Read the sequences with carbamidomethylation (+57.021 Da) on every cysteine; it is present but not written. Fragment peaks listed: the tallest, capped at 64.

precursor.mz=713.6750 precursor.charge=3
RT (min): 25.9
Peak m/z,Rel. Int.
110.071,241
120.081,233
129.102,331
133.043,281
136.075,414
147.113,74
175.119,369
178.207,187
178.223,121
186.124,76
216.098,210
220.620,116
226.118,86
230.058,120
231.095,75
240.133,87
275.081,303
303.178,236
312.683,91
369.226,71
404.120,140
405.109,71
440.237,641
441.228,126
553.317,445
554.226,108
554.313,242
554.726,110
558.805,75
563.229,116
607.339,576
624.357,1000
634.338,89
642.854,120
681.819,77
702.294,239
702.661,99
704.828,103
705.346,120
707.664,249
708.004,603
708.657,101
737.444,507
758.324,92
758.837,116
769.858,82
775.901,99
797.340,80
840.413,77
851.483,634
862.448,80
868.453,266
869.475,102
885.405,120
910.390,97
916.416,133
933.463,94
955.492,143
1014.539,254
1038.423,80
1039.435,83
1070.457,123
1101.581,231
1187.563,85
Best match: NECGKSFSQSYNLAIHQR
How sure: 0.99
Not ruled out: none
Modifications: only the fixed ones
Precursor mass error: +3.2 ppm
Backbone bonds with an ion: 12 of 17
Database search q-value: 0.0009
Precursor neutral mass: 2138.003 Da
Peptide ends: one end was not made by the enzyme
Residues whose order the peaks leave open: N1-C3, G4-K5, S6-S8
Labelled peaks: y5 (624.357); y3 (440.237); y7 (851.483); parent-NH3(3+) (708.004); y5-NH3 (607.339); y6 (737.444); y4 (553.317); imm Y (136.075); y1 (175.119); imm C(cam) (133.043); y15(2+) (868.453); y8 (1014.539); parent-H2O(3+) (707.664); y4+i (554.313); imm H (110.071); y2 (303.178); imm F (120.081); y9 (1101.581); a2 (216.098); b3 (404.120); b13(2+)+i (758.837); y3(2+) (220.620); b10(2+) (563.229); b10-NH3(2+) (554.726); b10-H2O(2+) (554.226); y13(2+) (775.901); b8 (910.390); b13(2+) (758.324); y5(2+) (312.683); b9+i (1039.435); b9 (1038.423); internal GK (186.124); y6(2+) (369.226)

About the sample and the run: These are HCD spectra acquired on Orbitrap Fusion ETD. No biological sample was used; the peptides were synthesised.